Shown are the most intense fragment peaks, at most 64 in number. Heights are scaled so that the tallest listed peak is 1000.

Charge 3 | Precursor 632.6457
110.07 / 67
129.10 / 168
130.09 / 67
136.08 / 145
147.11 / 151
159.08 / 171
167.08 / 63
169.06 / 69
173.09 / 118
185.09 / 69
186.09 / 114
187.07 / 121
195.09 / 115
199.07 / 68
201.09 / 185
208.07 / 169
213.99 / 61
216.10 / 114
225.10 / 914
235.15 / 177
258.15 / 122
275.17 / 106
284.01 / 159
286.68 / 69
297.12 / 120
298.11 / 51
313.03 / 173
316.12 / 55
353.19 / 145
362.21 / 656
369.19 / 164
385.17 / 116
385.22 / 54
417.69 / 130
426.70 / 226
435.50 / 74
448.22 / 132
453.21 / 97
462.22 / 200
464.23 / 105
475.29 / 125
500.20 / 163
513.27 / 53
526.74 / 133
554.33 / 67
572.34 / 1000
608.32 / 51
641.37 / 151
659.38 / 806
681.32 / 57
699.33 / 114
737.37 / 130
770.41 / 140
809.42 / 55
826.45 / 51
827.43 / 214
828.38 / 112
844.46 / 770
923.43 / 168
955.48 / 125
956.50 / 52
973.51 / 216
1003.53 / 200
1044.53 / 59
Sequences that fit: {"SHKPSAEDAEGQSPLSQK": "almost certain"}
PTMs: none | Precursor mass error: +6.9 ppm | Explained intensity: 80% | Species: Homo sapiens | Residues the ladder does not order: S1-H2, P4-A6, G11-Q12
Labelled peaks:
H immonium 110.07
y1-18 129.10
y1-17 130.09
y1 147.11
int SA 159.08
int PS-18 167.08
y3-17^2 173.09
int PS 185.09
int GQ 186.09
int DA 187.07
int AE 201.09
int QS 216.10
b2 225.10
y2-17 258.15
y2 275.17
y5^2 286.68
int AED-18 298.11
int AED 316.12
b3 353.19
y3 362.21
b7^2 369.19
int PSAE 385.17
y7-18^2 385.22
b8-18^2 417.69
b8^2 426.70
b9-18^2 453.21
b9^2 462.22
y4 475.29
int PSAED 500.20
b10^2 526.74
y5-18 554.33
y5 572.34
b6 608.32
y6-18 641.37
y6 659.38
b7 737.37
y7-17 770.41
y8-18 826.45
y8-17 827.43
y8 844.46
b9 923.43
y9-18 955.48
y9 973.51
y10 1044.53

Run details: This sample is of Homo sapiens origin. For these spectra the fragmentation method was HCD.